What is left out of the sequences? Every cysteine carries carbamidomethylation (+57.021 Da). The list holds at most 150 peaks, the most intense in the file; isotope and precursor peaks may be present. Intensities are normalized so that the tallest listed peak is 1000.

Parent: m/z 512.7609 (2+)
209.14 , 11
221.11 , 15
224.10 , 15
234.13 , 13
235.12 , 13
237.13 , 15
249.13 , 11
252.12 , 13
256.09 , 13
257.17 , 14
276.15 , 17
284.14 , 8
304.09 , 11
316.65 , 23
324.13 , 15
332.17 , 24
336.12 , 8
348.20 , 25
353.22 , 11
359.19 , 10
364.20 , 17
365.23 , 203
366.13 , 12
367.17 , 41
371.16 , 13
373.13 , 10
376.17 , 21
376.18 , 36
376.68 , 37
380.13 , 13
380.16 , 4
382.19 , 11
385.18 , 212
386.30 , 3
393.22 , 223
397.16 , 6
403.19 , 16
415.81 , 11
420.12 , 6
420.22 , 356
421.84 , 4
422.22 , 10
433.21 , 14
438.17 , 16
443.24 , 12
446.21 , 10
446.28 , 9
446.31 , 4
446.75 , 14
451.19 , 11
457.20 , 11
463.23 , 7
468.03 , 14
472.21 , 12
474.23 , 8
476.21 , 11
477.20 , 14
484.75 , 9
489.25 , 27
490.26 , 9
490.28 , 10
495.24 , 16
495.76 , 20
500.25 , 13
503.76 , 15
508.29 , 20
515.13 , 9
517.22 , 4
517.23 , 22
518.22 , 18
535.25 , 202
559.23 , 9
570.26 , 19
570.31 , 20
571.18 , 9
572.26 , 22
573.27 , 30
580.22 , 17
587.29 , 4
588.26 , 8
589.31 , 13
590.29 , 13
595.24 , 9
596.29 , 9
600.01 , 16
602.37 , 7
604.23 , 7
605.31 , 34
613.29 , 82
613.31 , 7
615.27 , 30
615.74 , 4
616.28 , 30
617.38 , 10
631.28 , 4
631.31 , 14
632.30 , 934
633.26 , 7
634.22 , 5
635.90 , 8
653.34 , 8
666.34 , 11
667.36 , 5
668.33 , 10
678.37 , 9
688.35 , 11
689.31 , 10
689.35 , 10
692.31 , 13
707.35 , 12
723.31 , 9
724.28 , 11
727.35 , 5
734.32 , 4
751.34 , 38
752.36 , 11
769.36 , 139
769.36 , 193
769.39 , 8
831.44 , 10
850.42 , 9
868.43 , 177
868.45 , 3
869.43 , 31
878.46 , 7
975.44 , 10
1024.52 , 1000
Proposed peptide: GVVHPN[+0.9840]TGSR
Probability correct: 99%
Modified residues: deamidation on N6; Elemental formula: C42H69N15O15; Calculated monoisotopic mass: 1023.5098 Da; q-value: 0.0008; Residues whose order the peaks leave open: G1-V2, T7-G8, S9-R10
Fragment ions: 420.22: y4, 535.25: y5, 632.30: y6, 316.65: y6 2+, 769.36: y7, 385.18: y7 2+, 868.43: y8, 393.22: b4, 490.28: b5, 605.31: b6, 382.19: b8 2+, 403.19: y4-NH3, 517.23: y5-H2O, 518.22: y5-NH3, 615.27: y6-NH3, 751.34: y7-H2O, 376.17: y7-H2O 2+, 376.68: y7-NH3 2+, 850.42: y8-H2O, 587.29: b6-H2O, 688.35: b7-H2O, 365.23: a4, 503.76: parent-H2O 2+, 1024.52: parent, 209.14: int. VH-CO, 235.12: int. HP, 237.13: int. VH, 689.35: b7-H2O iso1, 869.43: y8 iso1

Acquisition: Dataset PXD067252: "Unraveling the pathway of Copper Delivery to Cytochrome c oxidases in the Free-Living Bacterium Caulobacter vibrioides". This sample is of Caulobacter vibrioides NA1000 origin. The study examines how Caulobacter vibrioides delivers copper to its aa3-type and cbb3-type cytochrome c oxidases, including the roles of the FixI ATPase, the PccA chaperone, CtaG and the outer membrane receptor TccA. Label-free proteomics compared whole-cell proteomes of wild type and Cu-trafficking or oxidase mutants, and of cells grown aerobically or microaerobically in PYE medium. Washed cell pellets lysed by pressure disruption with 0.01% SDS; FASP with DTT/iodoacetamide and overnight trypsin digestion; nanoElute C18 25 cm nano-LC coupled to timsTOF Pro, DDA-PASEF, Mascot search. Digestion protease: trypsin. What were the spectra measured on? timsTOF Pro.